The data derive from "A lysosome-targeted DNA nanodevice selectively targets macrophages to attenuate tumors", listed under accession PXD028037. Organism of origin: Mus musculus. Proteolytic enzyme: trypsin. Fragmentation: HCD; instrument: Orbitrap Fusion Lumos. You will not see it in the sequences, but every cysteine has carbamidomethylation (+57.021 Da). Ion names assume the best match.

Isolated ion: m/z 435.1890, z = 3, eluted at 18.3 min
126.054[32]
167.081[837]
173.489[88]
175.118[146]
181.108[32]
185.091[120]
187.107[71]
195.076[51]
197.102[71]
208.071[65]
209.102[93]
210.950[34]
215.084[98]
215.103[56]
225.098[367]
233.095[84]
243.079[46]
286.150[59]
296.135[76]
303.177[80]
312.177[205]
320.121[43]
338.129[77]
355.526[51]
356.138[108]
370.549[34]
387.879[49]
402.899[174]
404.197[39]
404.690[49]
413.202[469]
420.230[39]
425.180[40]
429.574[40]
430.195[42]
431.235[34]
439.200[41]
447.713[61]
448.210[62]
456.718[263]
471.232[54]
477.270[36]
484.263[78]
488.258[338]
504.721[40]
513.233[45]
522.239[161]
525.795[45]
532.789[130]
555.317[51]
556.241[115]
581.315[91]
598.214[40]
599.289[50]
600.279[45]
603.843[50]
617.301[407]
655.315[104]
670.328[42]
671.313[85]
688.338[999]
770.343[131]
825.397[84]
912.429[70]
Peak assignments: 175.118 y1, 181.108 HA-CO internal, 197.102 SH-CO internal, 209.102 HA internal, 225.098 SH internal, 233.095 a2, 243.079 b2-H2O, 286.150 y2-NH3, 296.135 SHA internal, 303.177 y2, 338.129 MSH-H2O internal, 356.138 MSH internal, 404.197 y7-H2O++, 404.690 y7-NH3++, 413.202 y7++, 425.180 SHAE internal, 431.235 y3, 447.713 y8-H2O++, 448.210 y8-NH3++, 456.718 y8++, 471.232 y4-NH3, 488.258 y4, 513.233 y9-H2O++, 522.239 y9++, 598.214 b5-H2O, 599.289 y5-H2O, 600.279 y5-NH3, 617.301 y5, 670.328 y6-H2O, 671.313 y6-NH3, 688.338 y6, 825.397 y7, 912.429 y8
Best candidate: EMMSHAEGQQR (0.99)
Backbone bonds with an ion: 9 of 10; Residues whose order the peaks leave open: E1-M2